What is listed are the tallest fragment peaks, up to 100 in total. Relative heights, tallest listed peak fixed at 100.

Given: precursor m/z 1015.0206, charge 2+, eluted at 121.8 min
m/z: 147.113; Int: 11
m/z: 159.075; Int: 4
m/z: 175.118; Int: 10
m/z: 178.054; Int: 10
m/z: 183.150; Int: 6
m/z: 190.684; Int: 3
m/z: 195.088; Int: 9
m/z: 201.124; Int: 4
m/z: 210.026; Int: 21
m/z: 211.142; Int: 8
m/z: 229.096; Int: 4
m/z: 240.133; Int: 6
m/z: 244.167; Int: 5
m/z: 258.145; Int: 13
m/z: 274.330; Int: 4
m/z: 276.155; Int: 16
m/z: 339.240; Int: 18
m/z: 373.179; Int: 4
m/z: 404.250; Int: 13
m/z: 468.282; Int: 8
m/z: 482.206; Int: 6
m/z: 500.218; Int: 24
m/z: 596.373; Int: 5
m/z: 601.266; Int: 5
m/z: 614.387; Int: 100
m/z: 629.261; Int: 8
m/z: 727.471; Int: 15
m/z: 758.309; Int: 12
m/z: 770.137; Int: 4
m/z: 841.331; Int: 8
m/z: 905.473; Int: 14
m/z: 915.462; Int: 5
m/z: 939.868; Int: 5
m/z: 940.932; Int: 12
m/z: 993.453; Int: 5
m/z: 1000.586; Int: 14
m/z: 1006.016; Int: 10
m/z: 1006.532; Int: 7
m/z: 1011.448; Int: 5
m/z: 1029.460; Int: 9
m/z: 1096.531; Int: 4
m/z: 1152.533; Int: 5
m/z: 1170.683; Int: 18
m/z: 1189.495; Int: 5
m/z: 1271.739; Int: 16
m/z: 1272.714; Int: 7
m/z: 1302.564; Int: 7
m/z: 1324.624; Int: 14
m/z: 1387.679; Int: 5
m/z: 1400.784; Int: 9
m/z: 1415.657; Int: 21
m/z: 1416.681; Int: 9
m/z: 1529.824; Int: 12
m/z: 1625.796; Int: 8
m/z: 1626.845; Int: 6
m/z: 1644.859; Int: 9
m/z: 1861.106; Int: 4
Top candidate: C[Pyro-carbamidomethyl]IKDEETGLC[Carbamidomethyl]LLPLKEK
Confidence: likely, 70%
Could also be: other - long shot, 30%
Observed mass: 2028.027 Da
Annotated peaks: 147.11 is y1; 159.08 is int. TG; 183.15 is int. LP-CO; 211.14 is int. LP; 258.15 is y2-H2O; 276.16 is y2; 339.24 is int. PLK; 404.25 is y3; 468.28 is int. PLKE; 482.21 is b4-H2O; 500.22 is b4; 596.37 is y5-H2O; 601.27 is a5; 614.39 is y5; 629.26 is b5; 727.47 is y6; 758.31 is b6; 841.33 is b7-H2O; 1000.59 is y8; 1006.02 is parent-H2O++; 1011.45 is b9-H2O; 1029.46 is b9; 1170.68 is y10; 1189.50 is b10; 1271.74 is y11; 1302.56 is b11; 1400.78 is y12; 1415.66 is b12; 1529.82 is y13; 1625.80 is b14; 1626.85 is y14-H2O; 1644.86 is y14

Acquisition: The sample was taken from Homo sapiens. The sample: material: reconstructed human epidermis; treatment: phthalic anhydride (13C). Peptides were generated by digestion with trypsin. The spectra were recorded on Q Exactive HF.